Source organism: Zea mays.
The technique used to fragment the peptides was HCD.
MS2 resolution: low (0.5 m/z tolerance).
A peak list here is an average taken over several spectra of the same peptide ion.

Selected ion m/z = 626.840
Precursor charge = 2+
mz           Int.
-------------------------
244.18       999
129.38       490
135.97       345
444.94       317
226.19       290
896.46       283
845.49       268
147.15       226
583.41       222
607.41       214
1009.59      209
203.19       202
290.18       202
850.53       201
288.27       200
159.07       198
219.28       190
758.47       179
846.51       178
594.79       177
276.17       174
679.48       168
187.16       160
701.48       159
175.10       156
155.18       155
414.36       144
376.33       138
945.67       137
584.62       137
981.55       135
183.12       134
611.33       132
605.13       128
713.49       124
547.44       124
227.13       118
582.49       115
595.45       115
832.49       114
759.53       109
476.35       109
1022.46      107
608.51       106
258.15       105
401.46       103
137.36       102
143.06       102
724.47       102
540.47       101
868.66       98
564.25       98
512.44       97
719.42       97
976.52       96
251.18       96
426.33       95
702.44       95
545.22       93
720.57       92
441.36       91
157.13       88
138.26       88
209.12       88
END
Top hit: AM(ox)ALHAIDGIPK
Confidence: 0.99
Modifications: oxidation on M2 | Elemental formula: C55H93N15O16S | Theoretical neutral mass: 1251.6645 Da | Share of listed intensity explained: 28% | Order taken from the database: A1-A3
Fragment ions: 244.18: y2+, 226.19: y2-H2O+, 896.46: b9+, 147.15: y1+, 1009.59: b10+, 290.18: b3+, 850.53: y8+, 414.36: y4+, 611.33: b6+, 713.49: y7+, 832.49: y8-H2O+, 724.47: b7+